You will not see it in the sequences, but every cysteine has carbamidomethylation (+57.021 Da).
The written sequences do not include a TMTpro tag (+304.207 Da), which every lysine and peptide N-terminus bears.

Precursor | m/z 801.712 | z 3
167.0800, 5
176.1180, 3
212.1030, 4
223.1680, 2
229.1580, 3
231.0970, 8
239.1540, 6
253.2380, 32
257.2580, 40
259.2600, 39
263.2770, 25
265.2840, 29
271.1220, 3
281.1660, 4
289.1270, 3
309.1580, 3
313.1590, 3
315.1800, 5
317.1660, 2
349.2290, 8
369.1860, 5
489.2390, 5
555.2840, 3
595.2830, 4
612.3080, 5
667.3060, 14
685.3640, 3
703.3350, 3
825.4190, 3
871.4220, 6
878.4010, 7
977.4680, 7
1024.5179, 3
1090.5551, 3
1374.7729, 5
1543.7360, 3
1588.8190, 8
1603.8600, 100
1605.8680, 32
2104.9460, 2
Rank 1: CSDPNVICEAQNVGPGEPR, probability 90%
Bonds covered: 8 of 18 | Stretches of unproven order: C1-D3, P4-N5, C8-E9, A10-Q11, N12-V13, P15-R19
Marked peaks:
- b3, 667.3060
- b5, 878.4010
- b6, 977.4680
- y6, 612.3080
- y6-NH3, 595.2830
- y8, 825.4190
- y5, 555.2840
- b7, 1090.5551
- y10, 1024.5179

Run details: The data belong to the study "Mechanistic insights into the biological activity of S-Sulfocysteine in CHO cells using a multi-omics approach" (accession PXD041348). Organism of origin: Cricetulus griseus. Conditions of this sample: run type: fraction series; strain: CHO-K1 GS; material: cells; extract: tryptic peptides, high pH reversed-phase fraction; fraction: fraction 1. Proteolysis: trypsin. Recorded on timsTOF Pro.